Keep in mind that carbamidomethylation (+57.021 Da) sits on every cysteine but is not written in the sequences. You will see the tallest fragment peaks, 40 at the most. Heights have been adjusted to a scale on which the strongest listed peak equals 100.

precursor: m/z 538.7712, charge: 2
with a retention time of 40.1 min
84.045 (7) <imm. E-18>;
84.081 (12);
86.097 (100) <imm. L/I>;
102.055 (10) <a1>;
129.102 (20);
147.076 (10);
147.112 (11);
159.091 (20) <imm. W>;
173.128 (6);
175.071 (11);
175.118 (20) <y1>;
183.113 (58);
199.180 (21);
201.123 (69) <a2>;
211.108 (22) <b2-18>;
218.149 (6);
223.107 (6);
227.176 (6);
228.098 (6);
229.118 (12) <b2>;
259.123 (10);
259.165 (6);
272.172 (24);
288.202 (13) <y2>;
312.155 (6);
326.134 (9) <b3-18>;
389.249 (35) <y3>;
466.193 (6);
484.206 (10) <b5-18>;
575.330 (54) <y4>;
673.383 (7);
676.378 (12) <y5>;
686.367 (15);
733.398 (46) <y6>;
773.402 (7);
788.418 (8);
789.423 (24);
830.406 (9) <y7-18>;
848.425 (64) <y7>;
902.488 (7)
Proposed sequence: EVDGTWTLR
Assignment confidence: 0.99
Modified residues: none
Formula: C47H73N13O16
Calculated mass: 1075.5298 Da
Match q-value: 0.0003
Protein: Uncharacterized protein (SMACR_06456, A0A8S8ZQF6)
Protein positions: 322-330
Taxon: Sordaria macrospora
Measured neutral mass: 1075.528 Da

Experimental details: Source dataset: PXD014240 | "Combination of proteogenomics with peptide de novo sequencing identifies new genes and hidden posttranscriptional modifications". The sample is from Sordaria macrospora. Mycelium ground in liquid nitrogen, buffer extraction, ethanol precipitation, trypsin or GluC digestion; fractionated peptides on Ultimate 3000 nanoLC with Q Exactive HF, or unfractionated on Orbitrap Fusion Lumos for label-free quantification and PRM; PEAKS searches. The sample: strain: R19027 (wild type); genotype: wild type; genome: PRJNA391581; material: mycelium; time: 7 days; medium: BMM liquid medium; method: trypsin digestion, pH 8. Digest: trypsin.